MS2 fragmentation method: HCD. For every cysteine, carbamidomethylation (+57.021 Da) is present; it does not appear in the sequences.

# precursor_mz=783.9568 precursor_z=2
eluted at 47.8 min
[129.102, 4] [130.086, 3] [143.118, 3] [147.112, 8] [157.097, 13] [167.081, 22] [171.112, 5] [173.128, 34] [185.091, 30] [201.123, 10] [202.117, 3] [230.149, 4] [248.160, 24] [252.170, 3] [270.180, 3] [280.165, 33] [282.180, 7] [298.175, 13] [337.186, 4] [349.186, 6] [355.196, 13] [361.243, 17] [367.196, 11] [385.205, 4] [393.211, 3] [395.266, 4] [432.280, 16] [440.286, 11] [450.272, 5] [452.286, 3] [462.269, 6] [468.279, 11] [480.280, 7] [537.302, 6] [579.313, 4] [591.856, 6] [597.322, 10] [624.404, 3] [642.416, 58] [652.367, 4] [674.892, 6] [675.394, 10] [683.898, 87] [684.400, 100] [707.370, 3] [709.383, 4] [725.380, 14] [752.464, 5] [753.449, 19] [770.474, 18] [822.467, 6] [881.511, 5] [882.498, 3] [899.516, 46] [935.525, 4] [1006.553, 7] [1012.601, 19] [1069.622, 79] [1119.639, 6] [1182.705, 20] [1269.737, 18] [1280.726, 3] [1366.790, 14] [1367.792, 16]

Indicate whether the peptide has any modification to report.
No, there is none to report.

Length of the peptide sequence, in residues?
15 residues.

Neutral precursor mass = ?
The calculation (m/z − 1.00728) × 2 returns 1565.899 Da.

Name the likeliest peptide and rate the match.
SLPSLGLEQPLALTK
Estimated confidence: 0.99

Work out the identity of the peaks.
129.10 y1-H2O; 130.09 y1-NH3; 143.12 internal LG-CO; 147.11 y1; 157.10 internal PS-CO; 167.08 internal PS-H2O; 171.11 internal LG; 173.13 a2; 185.09 internal PS; 201.12 b2; 230.15 y2-H2O; 248.16 y2; 270.18 a3; 280.17 b3-H2O; 282.18 internal PLA; 298.18 b3; 355.20 internal PSLG; 361.24 y3; 367.20 b4-H2O; 385.21 b4; 395.27 internal PLAL; 432.28 y4; 468.28 internal PSLGL; 480.28 b5-H2O; 537.30 b6-H2O; 591.86 y11 2+; 597.32 internal PSLGLE; 624.40 y6-H2O; 642.42 y6; 674.89 y13-H2O 2+; 675.39 y13-H2O 2+ iso1; 683.90 y13 2+; 684.40 y13 2+ iso1; 752.46 y7-H2O; 753.45 y7-NH3; 770.47 y7; 881.51 y8-H2O; 882.50 y8-NH3; 899.52 y8; 1012.60 y9; 1069.62 y10; 1182.71 y11; 1269.74 y12; 1366.79 y13; 1367.79 y13 iso1

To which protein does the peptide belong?
Transcription cofactor vestigial-like protein 4 (VGLL4, Q14135), residues 123 to 137.

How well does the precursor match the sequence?
The theoretical m/z is 783.9587, which gives an error of -2.4 ppm.

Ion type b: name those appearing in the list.
b2, b3 and b4.

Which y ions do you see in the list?
y1, y2, y3, y4, y6, y7, y8, y9, y10, y11, y12 and y13.